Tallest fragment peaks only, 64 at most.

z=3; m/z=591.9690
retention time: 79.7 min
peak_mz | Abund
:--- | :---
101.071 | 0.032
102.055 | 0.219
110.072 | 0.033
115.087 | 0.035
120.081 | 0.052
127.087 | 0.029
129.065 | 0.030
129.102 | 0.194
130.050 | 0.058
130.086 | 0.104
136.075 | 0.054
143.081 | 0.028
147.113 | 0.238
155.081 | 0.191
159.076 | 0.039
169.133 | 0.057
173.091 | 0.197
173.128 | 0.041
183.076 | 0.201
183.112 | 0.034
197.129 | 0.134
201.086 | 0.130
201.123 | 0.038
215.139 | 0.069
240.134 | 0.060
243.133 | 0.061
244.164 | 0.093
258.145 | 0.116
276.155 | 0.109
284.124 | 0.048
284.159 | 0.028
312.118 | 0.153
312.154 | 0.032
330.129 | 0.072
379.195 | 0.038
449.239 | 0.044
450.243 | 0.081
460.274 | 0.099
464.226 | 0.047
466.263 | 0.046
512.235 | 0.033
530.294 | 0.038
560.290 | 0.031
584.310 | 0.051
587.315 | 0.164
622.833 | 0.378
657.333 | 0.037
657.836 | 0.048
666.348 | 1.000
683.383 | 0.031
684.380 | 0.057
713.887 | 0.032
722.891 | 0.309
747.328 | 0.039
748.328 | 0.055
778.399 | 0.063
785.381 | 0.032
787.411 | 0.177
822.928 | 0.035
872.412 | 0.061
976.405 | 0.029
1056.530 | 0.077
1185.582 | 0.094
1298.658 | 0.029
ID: EAELSANQSRIDALEK - confident, 99%
Theoretical neutral mass: 1772.8905 Da
Error: -3.0 ppm
Matched intensity: 71%
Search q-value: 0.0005
Peptide ends: one end was not made by the enzyme
Peaks accounted for:
101.071: imm. Q
102.055: a1
129.102: y1-H2O
130.086: y1-NH3
147.113: y1
159.076: internal SA
173.091: a2
173.128: internal LS-CO
183.076: b2-H2O
183.112: internal LS-H2O
201.086: b2
201.123: internal LS
215.139: internal EL-CO
243.133: internal EL
258.145: y2-H2O
276.155: y2
312.118: b3-H2O
330.129: b3
460.274: y4
466.263: y8++
512.235: b5-H2O
530.294: y9++
587.315: y10++
622.833: y11++
657.836: y12-NH3++
666.348: y12++
713.887: y13-H2O++
722.891: y13++
778.399: y14-H2O++
787.411: y14++
822.928: y15++

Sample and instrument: Taxon: Homo sapiens. Conditions of this sample: material: brain; extract: sarkosyl-insoluble fraction; method: label-free LC-MS/MS, Q Exactive Plus. The proteins underwent trypsin digestion. The experiment used HCD for fragmentation.